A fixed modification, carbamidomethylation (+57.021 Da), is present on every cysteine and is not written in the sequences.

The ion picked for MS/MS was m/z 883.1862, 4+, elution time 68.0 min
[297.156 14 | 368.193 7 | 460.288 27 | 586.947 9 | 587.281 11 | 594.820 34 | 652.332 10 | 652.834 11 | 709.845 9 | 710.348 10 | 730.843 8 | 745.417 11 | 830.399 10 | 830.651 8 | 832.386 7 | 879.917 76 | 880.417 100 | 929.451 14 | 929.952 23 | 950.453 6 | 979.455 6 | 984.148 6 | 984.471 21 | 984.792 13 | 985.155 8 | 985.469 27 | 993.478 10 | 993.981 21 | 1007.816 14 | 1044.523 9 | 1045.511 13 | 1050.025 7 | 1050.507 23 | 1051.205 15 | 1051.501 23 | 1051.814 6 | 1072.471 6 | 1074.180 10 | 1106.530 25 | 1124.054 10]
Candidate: VLPAQATEYAFAFIQVPQDDDARTDAVDSVVR with a sodium ion in place of a proton (+21.982 Da); the site is not settled
Certainty: toss-up, 40%
Precursor neutral mass: 3528.716 Da
What each peak is: 297.156 [int(PAQ)], 368.193 [int(PAQA)], 460.288 [y4], 586.947 [y16+++], 587.281 [y16+++ isotope], 594.820 [y11++], 652.332 [y12++], 652.834 [y12++ isotope], 709.845 [y13++], 710.348 [y13++ isotope], 745.417 [y7], 879.917 [y16++], 880.417 [y16++ isotope], 929.451 [y17++], 929.952 [y17++ isotope], 950.453 [y25+++], 984.148 [y26+++], 984.471 [y18-H2O++], 993.478 [y18++], 993.981 [y18++ isotope], 1007.816 [y27+++], 1050.025 [y19++], 1050.507 [y28+++], 1074.180 [y29+++], 1106.530 [y30+++]

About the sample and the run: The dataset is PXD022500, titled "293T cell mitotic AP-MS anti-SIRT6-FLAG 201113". Sample species: Homo sapiens. Experimental condition: strain: HEK293T; material: cells; treatment: paclitaxel (mitotic arrest); time: mitosis; medium: DMEM with 10% fetal bovine serum; extract: anti-FLAG immunoprecipitation, in-gel digest. The digest was prepared with trypsin. Instrument: Q Exactive HF; fragmentation: HCD.